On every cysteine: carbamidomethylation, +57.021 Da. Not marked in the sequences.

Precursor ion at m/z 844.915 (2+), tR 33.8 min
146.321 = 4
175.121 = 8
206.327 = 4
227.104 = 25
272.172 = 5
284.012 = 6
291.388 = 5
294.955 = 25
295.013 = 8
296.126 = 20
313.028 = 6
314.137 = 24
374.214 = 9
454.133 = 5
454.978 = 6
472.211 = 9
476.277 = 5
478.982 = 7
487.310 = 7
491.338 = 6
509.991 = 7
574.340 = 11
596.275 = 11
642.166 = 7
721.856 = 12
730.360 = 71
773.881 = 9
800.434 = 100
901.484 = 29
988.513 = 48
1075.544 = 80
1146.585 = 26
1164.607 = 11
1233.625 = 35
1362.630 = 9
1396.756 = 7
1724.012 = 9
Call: AASPESASSTPESLQAR, probability 99%
Modifications: none; Monoisotopic mass: 1687.8013 Da; From protein: Centromere protein T (CENPT, Q96BT3); Position in protein: 395-411; Species: Homo sapiens; Measured neutral mass: 1687.815 Da; Order taken from the database: P4-E5, P11-E12, Q15-A16
Fragment assignments: y1 at 175.12; internal PE at 227.10; internal SPE-18 at 296.13; internal SPE at 314.14; y3 at 374.21; internal PESAS at 472.21; y4 at 487.31; y5 at 574.34; b7-18 at 596.28; y14-17^2 at 721.86; y14^2 at 730.36; y15^2 at 773.88; y7 at 800.43; y8 at 901.48; y9 at 988.51; y10 at 1075.54; y11 at 1146.59; y12 at 1233.63

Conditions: The specimen is from Homo sapiens. The peptides come from proteins digested with trypsin. Acquired with HCD fragmentation.